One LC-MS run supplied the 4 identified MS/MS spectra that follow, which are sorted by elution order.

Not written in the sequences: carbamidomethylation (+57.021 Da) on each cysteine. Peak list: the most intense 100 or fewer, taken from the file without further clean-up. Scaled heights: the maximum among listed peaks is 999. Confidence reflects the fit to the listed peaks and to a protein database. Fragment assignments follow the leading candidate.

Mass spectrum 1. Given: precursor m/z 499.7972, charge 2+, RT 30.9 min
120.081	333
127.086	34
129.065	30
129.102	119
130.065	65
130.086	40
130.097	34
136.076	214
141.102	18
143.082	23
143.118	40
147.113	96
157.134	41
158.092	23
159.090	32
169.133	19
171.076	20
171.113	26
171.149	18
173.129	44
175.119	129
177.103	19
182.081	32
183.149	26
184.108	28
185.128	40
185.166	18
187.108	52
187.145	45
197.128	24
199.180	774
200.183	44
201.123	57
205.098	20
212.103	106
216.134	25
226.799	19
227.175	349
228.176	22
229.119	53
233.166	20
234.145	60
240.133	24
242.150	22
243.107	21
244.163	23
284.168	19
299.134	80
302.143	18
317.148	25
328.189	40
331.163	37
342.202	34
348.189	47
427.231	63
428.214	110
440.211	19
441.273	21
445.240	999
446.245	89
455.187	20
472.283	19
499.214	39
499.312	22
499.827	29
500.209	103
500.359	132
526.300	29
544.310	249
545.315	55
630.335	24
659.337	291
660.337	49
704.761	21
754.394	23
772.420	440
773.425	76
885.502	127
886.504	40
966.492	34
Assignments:
  147.113 y1
  234.145 y2
  348.189 y3
  445.240 y4
  544.310 y5
  659.337 y6
  772.420 y7
  885.502 y8
  227.175 b2
  129.102 y1-H2O
  130.086 y1-NH3
  216.134 y2-H2O
  331.163 y3-NH3
  427.231 y4-H2O
  428.214 y4-NH3
  526.300 y5-H2O
  199.180 a2
  169.133 internal-VP-CO
  184.108 internal-PN-CO
  197.128 internal-VP
  201.123 internal-ID-CO
  212.103 internal-PN
  229.119 internal-ID
  299.134 internal-PNS
  328.189 internal-IDV
  342.202 internal-LID
  441.273 internal-LIDV
  200.183 a2 isotope
  228.176 b2 isotope
  446.245 y4 isotope
  545.315 y5 isotope
  660.337 y6 isotope
  773.425 y7 isotope
  886.504 y8 isotope
Match: ILIDVPNSK
Confidence in the match: 99%
Cleavages seen: 8 of 8
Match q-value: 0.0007
Order not fixed by the main ion series: none

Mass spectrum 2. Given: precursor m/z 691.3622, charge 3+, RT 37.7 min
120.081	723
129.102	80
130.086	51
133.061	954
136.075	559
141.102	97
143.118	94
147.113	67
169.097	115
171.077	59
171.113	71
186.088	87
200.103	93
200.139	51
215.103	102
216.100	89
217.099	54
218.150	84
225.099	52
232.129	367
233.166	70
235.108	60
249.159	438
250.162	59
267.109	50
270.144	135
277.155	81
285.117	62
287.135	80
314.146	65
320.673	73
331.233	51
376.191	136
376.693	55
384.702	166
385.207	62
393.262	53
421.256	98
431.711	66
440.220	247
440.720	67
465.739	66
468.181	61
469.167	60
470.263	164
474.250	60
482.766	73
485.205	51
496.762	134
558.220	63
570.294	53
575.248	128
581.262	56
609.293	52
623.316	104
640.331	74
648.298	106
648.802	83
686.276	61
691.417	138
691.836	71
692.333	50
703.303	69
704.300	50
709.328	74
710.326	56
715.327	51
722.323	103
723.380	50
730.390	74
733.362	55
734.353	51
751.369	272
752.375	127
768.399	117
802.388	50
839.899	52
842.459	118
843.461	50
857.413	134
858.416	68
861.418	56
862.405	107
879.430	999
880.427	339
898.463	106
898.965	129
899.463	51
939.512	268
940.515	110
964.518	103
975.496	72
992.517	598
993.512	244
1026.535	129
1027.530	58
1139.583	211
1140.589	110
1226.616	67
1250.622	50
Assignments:
  147.113 y1
  218.150 y2
  331.233 y3
  842.459 y8
  939.512 y9
  470.263 y9++
  1026.535 y10
  1250.622 y12
  898.463 y17++
  277.155 b2
  129.102 y1-H2O
  130.086 y1-NH3
  200.139 y2-H2O
  862.405 b16-H2O++
  249.159 a2
  136.075 Y immonium
  250.162 a2 isotope
  843.461 y8 isotope
  898.965 y17++ isotope
  899.463 y17++ 2nd isotope
  940.515 y9 isotope
  1027.530 y10 isotope
Match: YLPATIYSHSPPEDVALAK
Confidence in the match: 99%
Cleavages seen: 8 of 18
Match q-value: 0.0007
Species: Olea europaea
Order not fixed by the main ion series: Y1-L2, P3-Y7, S8-H9, P12-A16

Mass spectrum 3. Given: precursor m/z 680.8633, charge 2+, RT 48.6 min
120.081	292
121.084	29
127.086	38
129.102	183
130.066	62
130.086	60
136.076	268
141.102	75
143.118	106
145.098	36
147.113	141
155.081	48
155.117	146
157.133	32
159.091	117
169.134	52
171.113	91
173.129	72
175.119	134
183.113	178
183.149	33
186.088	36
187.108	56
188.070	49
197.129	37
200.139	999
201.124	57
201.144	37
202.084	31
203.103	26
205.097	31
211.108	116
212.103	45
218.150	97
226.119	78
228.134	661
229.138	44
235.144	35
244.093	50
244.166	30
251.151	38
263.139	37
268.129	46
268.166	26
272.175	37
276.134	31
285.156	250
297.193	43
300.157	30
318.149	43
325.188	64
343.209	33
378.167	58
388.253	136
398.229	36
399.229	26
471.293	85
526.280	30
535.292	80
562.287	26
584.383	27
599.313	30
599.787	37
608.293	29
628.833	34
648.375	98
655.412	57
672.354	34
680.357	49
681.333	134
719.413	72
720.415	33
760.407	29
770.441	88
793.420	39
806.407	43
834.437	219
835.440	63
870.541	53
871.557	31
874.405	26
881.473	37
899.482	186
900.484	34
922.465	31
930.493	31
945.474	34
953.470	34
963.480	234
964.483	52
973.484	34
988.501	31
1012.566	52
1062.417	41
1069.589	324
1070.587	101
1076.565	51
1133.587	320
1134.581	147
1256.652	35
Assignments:
  147.113 y1
  218.150 y2
  388.253 y4
  535.292 y5
  648.375 y6
  719.413 y7
  834.437 y8
  963.480 y9
  1076.565 y10
  1133.587 y11
  228.134 b2
  285.156 b3
  129.102 y1-H2O
  130.086 y1-NH3
  201.124 y2-NH3
  471.293 y5-CH4SO
  655.412 y7-CH4SO
  770.441 y8-CH4SO
  899.482 y9-CH4SO
  945.474 y9-H2O
  1012.566 y10-CH4SO
  1069.589 y11-CH4SO
  211.108 b2-NH3
  268.129 b3-NH3
  200.139 a2
  672.354 prec-NH3++
  143.118 internal-LG-CO
  171.113 internal-LG
  300.157 internal-GLE
  318.149 internal-LM[Oxidation]G
  201.144 a2 isotope
  229.138 b2 isotope
  720.415 y7 isotope
  835.440 y8 isotope
  900.484 y9-CH4SO isotope
  964.483 y9 isotope
  1070.587 y11-CH4SO isotope
  1134.581 y11 isotope
Match: NLGLEDALM[Oxidation]GIAK
Confidence in the match: 99%
Cleavages seen: 10 of 12
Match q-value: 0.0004
Species: Olea europaea
Order not fixed by the main ion series: N1-L2, G10-I11

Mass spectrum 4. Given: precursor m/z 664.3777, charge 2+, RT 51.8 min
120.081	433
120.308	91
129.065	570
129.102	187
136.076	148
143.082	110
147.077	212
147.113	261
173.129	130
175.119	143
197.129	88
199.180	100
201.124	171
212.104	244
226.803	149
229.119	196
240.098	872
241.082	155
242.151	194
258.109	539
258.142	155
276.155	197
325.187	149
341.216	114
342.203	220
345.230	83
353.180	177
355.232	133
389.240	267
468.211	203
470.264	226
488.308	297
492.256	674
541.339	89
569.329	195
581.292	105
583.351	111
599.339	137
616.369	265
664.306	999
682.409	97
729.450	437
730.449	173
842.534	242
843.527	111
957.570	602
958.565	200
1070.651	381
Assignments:
  147.113 y1
  276.155 y2
  389.240 y3
  488.308 y4
  616.369 y5
  729.450 y6
  842.534 y7
  957.570 y8
  1070.651 y9
  258.109 b2
  129.102 y1-H2O
  258.142 y2-H2O
  599.339 y5-NH3
  240.098 b2-H2O
  241.082 b2-NH3
  353.180 b3-H2O
  468.211 b4-H2O
  581.292 b5-H2O
  201.124 internal-ID-CO
  229.119 internal-ID
  242.151 internal-QI
  342.203 internal-IDL
  355.232 internal-LLQ
  470.264 internal-QIDL
  730.449 y6 isotope
Match: EQIDLLQVLEK
Confidence in the match: 99%
Cleavages seen: 9 of 10
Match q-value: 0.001
Species: Olea europaea
Order not fixed by the main ion series: E1-Q2

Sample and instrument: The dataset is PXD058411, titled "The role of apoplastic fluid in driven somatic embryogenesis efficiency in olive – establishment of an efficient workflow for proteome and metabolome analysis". Sampled organism(s): Olea europaea subsp. europaea. Conditioned medium centrifuged, filtered (0.45/0.22 µm), lyophilized, TCA/acetone precipitated (or loaded directly), S-Trap trypsin digestion, C18 StageTip cleanup; nanoLC on 50 cm C18, 90 min gradient, Orbitrap Exploris 240 positive DDA top20 HCD. The sample: strain: cultivar Galega vulgar, embryogenic line; material: conditioned culture medium (secretome). Proteins were proteolysed with trypsin. MS/MS acquired on Orbitrap Exploris 240.